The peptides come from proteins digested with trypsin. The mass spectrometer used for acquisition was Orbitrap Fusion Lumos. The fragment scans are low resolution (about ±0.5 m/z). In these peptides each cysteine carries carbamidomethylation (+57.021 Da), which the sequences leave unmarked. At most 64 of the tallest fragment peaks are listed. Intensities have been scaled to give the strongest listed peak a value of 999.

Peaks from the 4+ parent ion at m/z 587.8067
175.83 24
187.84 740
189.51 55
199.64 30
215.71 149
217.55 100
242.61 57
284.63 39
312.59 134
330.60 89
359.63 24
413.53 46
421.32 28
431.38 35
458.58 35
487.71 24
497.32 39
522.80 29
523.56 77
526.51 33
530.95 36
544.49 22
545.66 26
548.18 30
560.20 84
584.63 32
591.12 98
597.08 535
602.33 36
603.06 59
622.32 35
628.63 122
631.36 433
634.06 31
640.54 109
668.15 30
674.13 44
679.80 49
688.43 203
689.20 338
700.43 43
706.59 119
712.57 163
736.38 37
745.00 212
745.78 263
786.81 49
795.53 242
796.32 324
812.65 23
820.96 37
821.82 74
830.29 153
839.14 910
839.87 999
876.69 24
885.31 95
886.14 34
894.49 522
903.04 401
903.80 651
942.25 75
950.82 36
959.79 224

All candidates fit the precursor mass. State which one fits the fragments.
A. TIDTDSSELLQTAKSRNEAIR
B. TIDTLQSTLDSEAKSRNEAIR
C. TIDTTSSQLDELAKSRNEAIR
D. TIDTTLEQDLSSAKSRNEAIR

B

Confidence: confident, 99%
Explained peaks: 602.33 -> y(5), 688.43 -> y(12)^2 or b(13)^2, 745.00 -> y(13)^2, 795.53 -> y(14)^2, 796.32 -> b(15)^2, 839.14 -> y(15)^2, 903.04 -> y(16)^2, 959.79 -> y(17)^2